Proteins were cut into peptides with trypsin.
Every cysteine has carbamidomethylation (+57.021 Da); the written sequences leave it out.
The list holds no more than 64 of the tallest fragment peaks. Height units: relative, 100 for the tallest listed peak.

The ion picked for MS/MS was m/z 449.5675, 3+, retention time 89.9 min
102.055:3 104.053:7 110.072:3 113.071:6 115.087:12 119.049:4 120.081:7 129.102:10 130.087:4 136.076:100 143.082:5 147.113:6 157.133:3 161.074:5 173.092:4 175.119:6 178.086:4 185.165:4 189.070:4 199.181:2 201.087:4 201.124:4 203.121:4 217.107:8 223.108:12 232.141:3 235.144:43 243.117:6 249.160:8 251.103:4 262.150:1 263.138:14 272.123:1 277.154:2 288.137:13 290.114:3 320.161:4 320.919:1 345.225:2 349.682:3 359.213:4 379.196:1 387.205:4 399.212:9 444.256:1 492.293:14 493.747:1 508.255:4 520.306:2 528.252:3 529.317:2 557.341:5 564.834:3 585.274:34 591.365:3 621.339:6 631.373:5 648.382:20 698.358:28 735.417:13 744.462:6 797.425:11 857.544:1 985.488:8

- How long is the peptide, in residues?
  It contains 12 residues.

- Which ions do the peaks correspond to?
  102.06 = E immonium, 104.05 = M immonium, 110.07 = H immonium, 136.08 = Y immonium, 161.07 = internal GM-CO, 175.12 = y1, 189.07 = internal GM, 235.14 = a2, 262.15 = y2, 263.14 = b2, 288.14 = internal VGM, 320.16 = internal YVG, 349.68 = y6^2, 387.21 = internal VGMV, 399.21 = y3, 528.25 = y4, 585.27 = y5, 698.36 = y6, 797.43 = y7, 985.49 = y9

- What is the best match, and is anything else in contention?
  VYVGMVIGEHSR (confident)

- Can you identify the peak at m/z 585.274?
  m/z 585.274 is labelled y5, which refers to the last 5 residues (GEHSR), charge 1+.

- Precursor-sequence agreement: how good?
  A theoretical m/z of 449.5677 puts the error at -0.4 ppm.

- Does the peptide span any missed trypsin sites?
  No site was missed.

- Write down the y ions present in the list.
  y1, y2, y3, y4, y5, y6, y7 and y9.